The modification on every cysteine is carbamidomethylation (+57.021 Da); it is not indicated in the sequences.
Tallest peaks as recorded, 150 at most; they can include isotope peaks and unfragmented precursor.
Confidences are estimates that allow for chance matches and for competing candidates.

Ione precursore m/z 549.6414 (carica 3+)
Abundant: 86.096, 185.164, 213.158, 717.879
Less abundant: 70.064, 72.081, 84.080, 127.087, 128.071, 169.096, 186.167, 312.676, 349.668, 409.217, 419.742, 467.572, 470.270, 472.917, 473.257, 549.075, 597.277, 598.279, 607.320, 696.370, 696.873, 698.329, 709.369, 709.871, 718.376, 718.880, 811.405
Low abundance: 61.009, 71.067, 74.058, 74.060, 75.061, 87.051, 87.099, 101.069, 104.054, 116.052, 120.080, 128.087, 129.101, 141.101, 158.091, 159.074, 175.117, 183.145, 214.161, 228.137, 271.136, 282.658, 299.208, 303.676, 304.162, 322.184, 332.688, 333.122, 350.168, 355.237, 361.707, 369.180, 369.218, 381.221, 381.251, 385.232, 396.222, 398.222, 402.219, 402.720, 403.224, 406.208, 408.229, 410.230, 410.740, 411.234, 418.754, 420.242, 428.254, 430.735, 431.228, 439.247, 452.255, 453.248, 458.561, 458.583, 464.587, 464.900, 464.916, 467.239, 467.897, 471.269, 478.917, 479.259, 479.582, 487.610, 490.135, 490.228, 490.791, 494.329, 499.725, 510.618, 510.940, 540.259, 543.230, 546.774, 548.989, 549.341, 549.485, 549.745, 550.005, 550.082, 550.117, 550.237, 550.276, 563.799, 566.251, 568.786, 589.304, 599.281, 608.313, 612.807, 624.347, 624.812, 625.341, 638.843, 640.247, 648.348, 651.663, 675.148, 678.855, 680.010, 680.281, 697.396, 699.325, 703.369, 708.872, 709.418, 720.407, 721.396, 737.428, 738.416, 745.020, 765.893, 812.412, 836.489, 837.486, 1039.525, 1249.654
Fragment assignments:
* 185.164 = a_2+
* 86.096 = Imm-L/I
* 717.879 = y_13++
* 213.158 = b_2+
* 718.376 = y_13++ M+1
* 698.329 = y_6+
* 72.081 = Imm-V
* 597.277 = y_5+
* 409.217 = y_3+
* 349.668 = y_6++
* 811.405 = y_7+
* 718.880 = y_13++ M+2
* 169.096 = PA internal
* 70.064 = Imm-P
* 709.369 = y_13-NH3++
* 186.167 = a_2+ M+1
* 598.279 = y_5+ M+1
* 709.871 = y_13-NH3++ M+1
* 214.161 = b_2+ M+1
* 540.259 = y_4+
* 141.101 = PA-CO internal
* 478.917 = y_13+++
* 812.412 = y_7+ M+1
* 708.872 = y_13-H2O++
* 87.099 = Imm-L/I M+1
* 418.754 = b_8++
* 836.489 = b_8+
* 350.168 = y_6++ M+1
* 120.080 = Imm-F
* 104.054 = Imm-M
* 396.222 = PALN internal
* 381.251 = b_4+
* 159.074 = TG internal
* 322.184 = y_2+
* 175.117 = y_1+
* 1039.525 = y_9+
* 765.893 = y_14-NH3++
* 71.067 = Imm-P M+1
* 410.230 = b_8-NH3++
* 599.281 = y_5+ M+2
* 158.091 = y_1-NH3+
* 494.329 = b_5+
* 74.060 = Imm-T
* 837.486 = b_8+ M+1
* 406.208 = y_7++
* 568.786 = y_10-NH3++
Suggested sequence: VLPALNGK[Carbamyl]LTGMSFR
Assignment confidence: very likely, 90%
Other possibilities: none in contention
Modified residues: carbamylation on K8
Molecular formula: C73H123N21O20S
Calculated monoisotopic mass: 1645.8974 Da
Explained intensity: 60%
Cleavages seen: 11 of 14
Observed mass: 1645.902 Da
Order not fixed by the main ion series: V1-L2, P3-A4, G7-K8

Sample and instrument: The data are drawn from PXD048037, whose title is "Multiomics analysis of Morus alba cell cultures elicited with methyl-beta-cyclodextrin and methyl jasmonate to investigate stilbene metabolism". The biological source of the sample is Morus alba. Experimental condition: material: suspension culture cells; extract: total protein, phenol extraction, tryptic digest. The proteins underwent trypsin digestion. Spectra were acquired by CID fragmentation; the instrument was 6550 iFunnel Q-TOF LC/MS.